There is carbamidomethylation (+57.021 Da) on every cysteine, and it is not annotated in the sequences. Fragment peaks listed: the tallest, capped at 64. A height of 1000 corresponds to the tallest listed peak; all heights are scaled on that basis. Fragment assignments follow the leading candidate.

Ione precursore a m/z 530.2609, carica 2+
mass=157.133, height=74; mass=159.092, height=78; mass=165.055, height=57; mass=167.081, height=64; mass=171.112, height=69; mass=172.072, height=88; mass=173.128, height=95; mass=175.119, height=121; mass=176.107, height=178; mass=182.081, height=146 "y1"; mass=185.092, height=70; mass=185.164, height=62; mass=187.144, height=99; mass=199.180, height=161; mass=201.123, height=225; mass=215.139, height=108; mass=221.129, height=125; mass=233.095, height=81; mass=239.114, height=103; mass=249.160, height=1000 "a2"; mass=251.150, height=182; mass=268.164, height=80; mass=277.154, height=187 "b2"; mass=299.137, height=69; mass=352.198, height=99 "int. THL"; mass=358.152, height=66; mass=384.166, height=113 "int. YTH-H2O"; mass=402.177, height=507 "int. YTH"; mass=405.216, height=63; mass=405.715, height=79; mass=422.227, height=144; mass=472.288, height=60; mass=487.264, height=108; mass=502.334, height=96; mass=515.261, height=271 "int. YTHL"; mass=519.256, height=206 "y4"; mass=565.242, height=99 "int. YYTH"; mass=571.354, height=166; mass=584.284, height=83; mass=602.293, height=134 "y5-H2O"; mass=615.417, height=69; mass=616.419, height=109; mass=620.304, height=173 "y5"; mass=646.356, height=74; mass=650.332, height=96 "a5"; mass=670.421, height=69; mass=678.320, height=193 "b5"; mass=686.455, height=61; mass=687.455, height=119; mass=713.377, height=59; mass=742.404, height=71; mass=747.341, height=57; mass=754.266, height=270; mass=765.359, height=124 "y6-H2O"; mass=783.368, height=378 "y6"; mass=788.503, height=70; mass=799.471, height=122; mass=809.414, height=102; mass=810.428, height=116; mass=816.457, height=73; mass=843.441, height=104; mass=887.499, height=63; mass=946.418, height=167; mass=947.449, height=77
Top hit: LYYTHLSY (confidence 0.99)
Modifications: none | Elemental formula: C52H70N10O14 | Precursor error: -0.0 ppm | Backbone bonds with an ion: 5 of 7 | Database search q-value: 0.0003 | Source protein: Outer membrane protein c (oprC, O66812) | Location: 647-654 | Species: Aquifex aeolicus | Specificity: one end was not made by the enzyme

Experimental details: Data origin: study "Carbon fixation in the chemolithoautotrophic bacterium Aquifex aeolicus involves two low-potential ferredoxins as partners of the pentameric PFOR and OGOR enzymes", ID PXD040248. This sample is of Aquifex aeolicus origin. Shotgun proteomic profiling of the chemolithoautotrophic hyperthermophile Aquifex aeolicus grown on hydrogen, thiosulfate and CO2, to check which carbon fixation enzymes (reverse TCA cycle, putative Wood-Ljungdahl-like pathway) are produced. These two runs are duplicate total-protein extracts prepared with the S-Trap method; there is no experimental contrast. The digesting enzyme was trypsin. Instrument and fragmentation method: Q Exactive, HCD.